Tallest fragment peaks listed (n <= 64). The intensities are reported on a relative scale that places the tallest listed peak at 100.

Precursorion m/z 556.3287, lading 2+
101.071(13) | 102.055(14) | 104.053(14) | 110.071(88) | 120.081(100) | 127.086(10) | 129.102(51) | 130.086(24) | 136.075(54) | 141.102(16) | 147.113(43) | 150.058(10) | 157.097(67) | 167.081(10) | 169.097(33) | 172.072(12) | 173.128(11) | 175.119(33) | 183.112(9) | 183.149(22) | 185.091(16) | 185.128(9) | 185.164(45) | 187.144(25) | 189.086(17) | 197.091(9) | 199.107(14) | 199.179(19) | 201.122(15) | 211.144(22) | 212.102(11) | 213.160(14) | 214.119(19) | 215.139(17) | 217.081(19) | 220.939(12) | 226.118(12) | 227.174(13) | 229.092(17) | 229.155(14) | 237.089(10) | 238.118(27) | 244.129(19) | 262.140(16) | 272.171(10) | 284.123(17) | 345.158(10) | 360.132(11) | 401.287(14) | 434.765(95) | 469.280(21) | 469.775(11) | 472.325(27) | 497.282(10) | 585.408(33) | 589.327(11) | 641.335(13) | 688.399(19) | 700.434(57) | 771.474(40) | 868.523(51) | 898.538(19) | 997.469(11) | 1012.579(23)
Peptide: VGSPADLALIR [0.99]
Mods: none | Molecular formula: C49H86N14O15 | Calculated mass: 1110.6397 Da | Error: +2.8 ppm | Explained intensity: 36% | Bond coverage: 9 of 10 | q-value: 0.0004 | Observed mass: 1110.643 Da | Termini: one end was not made by the enzyme
Fragment assignments: 175.119 = y1, 401.287 = y3, 472.325 = y4, 585.408 = y5, 700.434 = y6, 771.474 = y7, 868.523 = y8, 434.765 = y8++, 1012.579 = y10, 157.097 = b2, 244.129 = b3, 469.280 = y9-H2O++, 226.118 = b3-H2O, 129.102 = a2, 284.123 = internal-PAD

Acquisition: Sample source (organism): Arabidopsis thaliana. The sample: material: anthers; time: flower stage 12-15; genotype: QQS overexpression (35S:QQS-GFP); extract: anti-GFP immunoprecipitation. enzyme=trypsin. Which instrument and fragmentation? LTQ and HCD.